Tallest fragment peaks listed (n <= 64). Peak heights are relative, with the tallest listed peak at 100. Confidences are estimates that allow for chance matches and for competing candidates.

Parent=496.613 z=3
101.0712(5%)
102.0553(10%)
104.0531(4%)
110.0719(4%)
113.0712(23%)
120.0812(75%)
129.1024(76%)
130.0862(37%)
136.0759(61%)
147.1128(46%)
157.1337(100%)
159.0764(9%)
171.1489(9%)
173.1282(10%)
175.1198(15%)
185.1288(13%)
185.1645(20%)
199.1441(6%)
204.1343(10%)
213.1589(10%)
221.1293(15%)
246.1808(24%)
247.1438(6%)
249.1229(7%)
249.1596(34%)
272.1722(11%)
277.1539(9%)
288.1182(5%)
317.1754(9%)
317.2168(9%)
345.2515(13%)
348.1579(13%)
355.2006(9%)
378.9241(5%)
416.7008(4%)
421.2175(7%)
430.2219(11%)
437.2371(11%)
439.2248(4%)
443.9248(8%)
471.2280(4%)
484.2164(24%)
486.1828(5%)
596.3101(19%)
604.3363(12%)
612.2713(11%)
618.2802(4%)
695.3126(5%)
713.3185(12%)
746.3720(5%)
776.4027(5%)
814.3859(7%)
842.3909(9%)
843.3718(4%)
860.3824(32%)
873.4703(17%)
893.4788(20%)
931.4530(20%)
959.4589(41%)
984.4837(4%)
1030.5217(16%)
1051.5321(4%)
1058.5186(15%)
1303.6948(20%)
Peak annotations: [(157.1337, "a2"), (129.1024, "y1-H2O"), (120.0812, "immonium F"), (147.1128, "y1"), (130.0862, "y1-NH3"), (246.1808, "y2"), (484.2164, "internal PRDD"), (1303.6948, "y11"), (345.2515, "y3"), (185.1288, "b2"), (713.3185, "internal PRDDQT"), (612.2713, "internal PRDDQ"), (173.1282, "y3 2+"), (277.1539, "b5 2+"), (101.0712, "immonium Q")]
Putative IDs:
  ALPRDDQTFVVVK (high, 90%)
Modifications: none; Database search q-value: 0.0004; Order not shown by the fragments: A1-L2, P3-D5, D6-V10

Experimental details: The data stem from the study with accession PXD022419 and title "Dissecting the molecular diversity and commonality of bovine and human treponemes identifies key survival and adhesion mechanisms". Sample details: material: cell pellet. Proteins were cut into peptides with trypsin. MS used: Q Exactive.